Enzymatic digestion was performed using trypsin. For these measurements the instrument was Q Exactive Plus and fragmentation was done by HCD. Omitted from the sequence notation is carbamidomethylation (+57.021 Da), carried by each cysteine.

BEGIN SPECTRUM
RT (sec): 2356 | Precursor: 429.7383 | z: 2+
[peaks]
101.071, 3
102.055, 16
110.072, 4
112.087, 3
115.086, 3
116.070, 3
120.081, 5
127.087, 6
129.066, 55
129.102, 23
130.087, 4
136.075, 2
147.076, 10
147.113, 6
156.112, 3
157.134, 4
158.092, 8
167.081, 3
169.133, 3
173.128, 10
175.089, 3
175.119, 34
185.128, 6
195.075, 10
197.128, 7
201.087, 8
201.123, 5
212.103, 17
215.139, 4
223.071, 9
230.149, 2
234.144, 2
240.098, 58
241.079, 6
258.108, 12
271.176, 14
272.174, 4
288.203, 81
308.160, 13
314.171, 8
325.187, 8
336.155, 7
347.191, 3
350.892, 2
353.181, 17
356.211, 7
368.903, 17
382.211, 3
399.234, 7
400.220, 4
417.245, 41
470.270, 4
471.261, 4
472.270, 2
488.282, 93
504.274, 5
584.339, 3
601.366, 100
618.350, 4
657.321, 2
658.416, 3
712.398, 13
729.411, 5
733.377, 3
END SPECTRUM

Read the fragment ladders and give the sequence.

Precursor m/z = 429.7383, charge = 2+, neutral mass = 857.462 Da.

y series, read from the C-terminus, beginning at water plus a proton (19.018):
y1 175.119: +156.101 = R
y2 288.203: +113.084 = L/I
y3 417.245: +129.042 = E
y4 488.282: +71.037 = A
y5 601.366: +113.084 = L/I
From the final y ion to the full peptide (MH+): 257.10 = tentatively A + W, or C(+57.02) + P, or E + Q, order unknown

These singly charged ions give only part of the sequence: {257.10}LAELR. L = Leu or Ile.

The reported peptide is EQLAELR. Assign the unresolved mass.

The gap of 257.10 is EQ, calculated 257.101.
Calculated mass 857.461 Da; observed 857.462 Da.

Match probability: 99%
Peak annotations: [(175.119, "y1"), (288.203, "y2"), (417.245, "y3"), (488.282, "y4"), (601.366, "y5"), (258.108, "b2"), (158.092, "y1-NH3"), (271.176, "y2-NH3"), (399.234, "y3-H2O"), (400.220, "y3-NH3"), (470.270, "y4-H2O"), (584.339, "y5-NH3"), (712.398, "y6-NH3"), (356.211, "y6-H2O++"), (240.098, "b2-H2O"), (241.079, "b2-NH3"), (353.181, "b3-H2O"), (102.055, "a1"), (157.134, "internal-LA-CO"), (185.128, "internal-LA"), (201.087, "internal-AE"), (314.171, "internal-LAE"), (101.071, "imm. Q"), (112.087, "imm. R-NH3")]